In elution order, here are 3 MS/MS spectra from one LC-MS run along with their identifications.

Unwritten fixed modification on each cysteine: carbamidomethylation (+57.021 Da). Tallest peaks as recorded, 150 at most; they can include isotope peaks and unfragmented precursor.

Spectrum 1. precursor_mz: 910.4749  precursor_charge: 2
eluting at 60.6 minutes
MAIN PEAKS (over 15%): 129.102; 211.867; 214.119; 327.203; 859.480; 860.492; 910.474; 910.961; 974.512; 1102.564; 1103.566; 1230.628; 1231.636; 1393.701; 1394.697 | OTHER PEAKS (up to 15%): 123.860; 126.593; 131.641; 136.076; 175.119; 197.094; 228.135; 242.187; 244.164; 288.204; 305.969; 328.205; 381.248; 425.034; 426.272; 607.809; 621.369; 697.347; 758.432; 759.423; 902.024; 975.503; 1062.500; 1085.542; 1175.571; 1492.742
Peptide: VNLVYQQDTHGYLLR via the M+1 peak
Probability correct: 99%
Alternative assignments: -
Modifications: none; Theoretical neutral mass: 1817.9424 Da; Explained intensity: 70%; Cleavages seen: 11 of 14; Observed mass: 1818.935 Da (M+1 peak); Order taken from the database: V1-N2, G11-L13
Peak labels: 136.076 [imm(Y)] | 175.119 [y1] | 197.094 [b2-NH3] | 214.119 [b2] | 228.135 [int. NL] | 288.204 [y2] | 327.203 [b3] | 328.205 [b3 M+1] | 426.272 [b4] | 621.369 [y5] | 697.347 [y11²⁺] | 758.432 [y6] | 859.480 [y7] | 974.512 [y8] | 1085.542 [y9-NH3] | 1102.564 [y9] | 1103.566 [y9 M+1] | 1230.628 [y10] | 1231.636 [y10 M+1] | 1393.701 [y11] | 1394.697 [y11 M+1] | 1492.742 [y12]

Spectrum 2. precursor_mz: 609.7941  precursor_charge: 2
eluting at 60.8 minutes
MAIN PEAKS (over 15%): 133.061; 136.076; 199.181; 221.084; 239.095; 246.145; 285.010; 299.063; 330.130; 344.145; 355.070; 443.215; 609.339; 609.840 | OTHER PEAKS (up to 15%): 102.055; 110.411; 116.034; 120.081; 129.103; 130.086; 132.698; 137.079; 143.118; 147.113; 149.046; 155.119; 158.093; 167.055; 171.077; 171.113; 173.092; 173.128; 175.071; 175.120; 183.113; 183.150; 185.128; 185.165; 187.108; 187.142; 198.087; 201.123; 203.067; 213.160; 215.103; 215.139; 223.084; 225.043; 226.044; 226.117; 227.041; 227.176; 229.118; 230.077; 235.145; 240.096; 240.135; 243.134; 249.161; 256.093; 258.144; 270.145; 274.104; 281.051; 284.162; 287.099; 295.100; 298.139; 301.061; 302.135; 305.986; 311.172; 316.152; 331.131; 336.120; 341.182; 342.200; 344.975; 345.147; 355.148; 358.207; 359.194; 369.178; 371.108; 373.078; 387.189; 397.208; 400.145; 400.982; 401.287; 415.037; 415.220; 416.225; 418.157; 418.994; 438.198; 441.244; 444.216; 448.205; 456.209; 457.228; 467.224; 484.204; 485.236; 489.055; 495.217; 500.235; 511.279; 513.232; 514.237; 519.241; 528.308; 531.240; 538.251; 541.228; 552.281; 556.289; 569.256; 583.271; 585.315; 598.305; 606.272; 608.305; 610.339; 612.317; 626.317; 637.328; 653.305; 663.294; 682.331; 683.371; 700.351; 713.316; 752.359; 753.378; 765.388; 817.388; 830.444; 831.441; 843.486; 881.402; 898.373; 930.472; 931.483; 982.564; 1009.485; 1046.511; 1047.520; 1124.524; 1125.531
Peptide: IDDVLGSAN[+0.9840]SIN
Probability correct: 98%
Alternative assignments: -
Modifications: deamidation on N9; Theoretical neutral mass: 1217.5776 Da; Explained intensity: 27%; Cleavages seen: 9 of 11; Observed mass: 1217.574 Da; Order taken from the database: I1-D2, N9-S10
Peak labels: 116.034 [y1-NH3] | 133.061 [y1] | 201.123 [a2] | 229.118 [b2] | 240.135 [int. LGS-H2O] | 246.145 [y2] | 256.093 [int. SAN[+0.9840]-H2O] | 258.144 [int. LGS] | 274.104 [int. SAN[+0.9840]] | 316.152 [a3] | 330.130 [int. DDV] | 331.131 [int. DDV M+1] | 344.145 [b3] | 345.147 [b3 M+1] | 387.189 [int. AN[+0.9840]SI] | 415.220 [a4] | 416.225 [a4 M+1] | 443.215 [b4] | 444.216 [b4 M+1] | 448.205 [y4] | 519.241 [y5] | 606.272 [y6] | 663.294 [y7] | 700.351 [b7] | 753.378 [b8-H2O]

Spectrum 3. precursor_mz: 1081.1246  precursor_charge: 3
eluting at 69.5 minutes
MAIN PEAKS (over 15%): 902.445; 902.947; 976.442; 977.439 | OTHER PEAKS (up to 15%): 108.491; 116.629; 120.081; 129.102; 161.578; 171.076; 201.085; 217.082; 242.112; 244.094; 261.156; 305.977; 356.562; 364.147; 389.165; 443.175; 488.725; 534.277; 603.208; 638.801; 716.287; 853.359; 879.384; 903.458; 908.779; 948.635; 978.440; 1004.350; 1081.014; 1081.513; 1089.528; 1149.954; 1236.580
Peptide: STAEYDGFTDSQNENESEFIPSEECINK via the M+1 peak
Probability correct: 85%
Alternative assignments: -
Modifications: only the fixed ones; Theoretical neutral mass: 3239.3361 Da; Explained intensity: 67%; Cleavages seen: 7 of 27; Observed mass: 3240.352 Da (M+1 peak); Order taken from the database: S1-E4, Y5-E18, S22-E24, C25-I26, N27-K28
Peak labels: 120.081 [imm(F)] | 129.102 [y1-H2O] | 171.076 [b2-H2O] | 201.085 [int. AE] | 217.082 [int. TD] | 242.112 [b3-H2O] | 244.094 [int. NE] | 261.156 [y2] | 389.165 [b4] | 443.175 [int. PSEE] | 488.725 [y8²⁺] | 534.277 [y4] | 603.208 [int. PSEEC] | 879.384 [y7] | 976.442 [y8] | 977.439 [y8 M+1] | 978.440 [y8 M+2] | 1089.528 [y9] | 1236.580 [y10]

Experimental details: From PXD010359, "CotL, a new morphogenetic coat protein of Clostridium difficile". This sample is of Clostridioides difficile 630 origin. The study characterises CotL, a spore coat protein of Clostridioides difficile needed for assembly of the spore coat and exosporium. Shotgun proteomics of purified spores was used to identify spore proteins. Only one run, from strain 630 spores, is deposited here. Spore protein pellets in 8 M urea/100 mM NH4HCO3, sonicated, reduced (TCEP), alkylated (iodoacetamide), digested with Lys-C then trypsin, C18 desalted; nLC-1000 coupled to Q Exactive HF, DDA. The sample: strain: 630; material: spores; extract: total spore proteins, urea 8 M. enzyme=trypsin. Precursors were fragmented using HCD; instrument: Q Exactive HF.